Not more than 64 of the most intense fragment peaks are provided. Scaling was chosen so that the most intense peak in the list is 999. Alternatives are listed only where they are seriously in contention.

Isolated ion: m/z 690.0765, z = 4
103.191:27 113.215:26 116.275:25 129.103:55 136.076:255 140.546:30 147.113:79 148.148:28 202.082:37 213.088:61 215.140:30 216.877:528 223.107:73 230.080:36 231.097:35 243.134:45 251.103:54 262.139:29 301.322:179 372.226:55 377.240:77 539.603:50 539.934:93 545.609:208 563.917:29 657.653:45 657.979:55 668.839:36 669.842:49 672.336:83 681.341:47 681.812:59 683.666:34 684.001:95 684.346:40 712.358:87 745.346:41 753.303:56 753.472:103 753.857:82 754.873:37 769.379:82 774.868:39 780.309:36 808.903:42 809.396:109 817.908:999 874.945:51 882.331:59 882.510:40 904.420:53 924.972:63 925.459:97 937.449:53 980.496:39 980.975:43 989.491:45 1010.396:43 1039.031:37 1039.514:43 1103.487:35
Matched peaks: 147.11 = y1 +K | 372.23 = y3 +PQ | 753.47 = y6 +PRK | 377.24 = y6++ | 882.51 = y7 +E | 668.84 = y11++ | 712.36 = y12++ +S | 769.38 = y13++ +N | 817.91 = y14++ +P | 545.61 = y14+++ | 924.97 = y16++ +TI | 989.49 = y17++ +E | 1039.03 = y18++ +V | 251.10 = b2 +YS | 780.31 = b7 | 1010.40 = b9 +ET | 129.10 = y1-H2O | 808.90 = y14-H2O++ | 809.40 = y14-NH3++ | 980.50 = y17-H2O++ | 980.98 = y17-NH3++ | 223.11 = a2 | 202.08 = SN internal | 213.09 = ET-H2O internal | 215.14 = TI internal | 231.10 = ET internal | 136.08 = immonium Y
Proposed sequence: YSNSDNVETIPNSGHMEEPRKPQK
ID confidence: high
Elemental formula: C115H181N35O42S
Theoretical neutral mass: 2756.2824 Da
Precursor error: -2.0 ppm
Cleavages seen: 13 of 23
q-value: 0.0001
Taxon: Mus musculus
Order taken from the database: Y1-S2, N3-N6, G14-E17, P19-K21, P22-Q23

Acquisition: Species sampled: Mus musculus. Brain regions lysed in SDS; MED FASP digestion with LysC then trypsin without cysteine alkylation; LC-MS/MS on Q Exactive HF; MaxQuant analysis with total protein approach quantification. Sample conditions: strain: C57BL/10J; extract: SDS lysate, MED FASP LysC and trypsin digest. Peptides were generated by digestion with trypsin. Instrument = Q Exactive HF; fragmentation = HCD.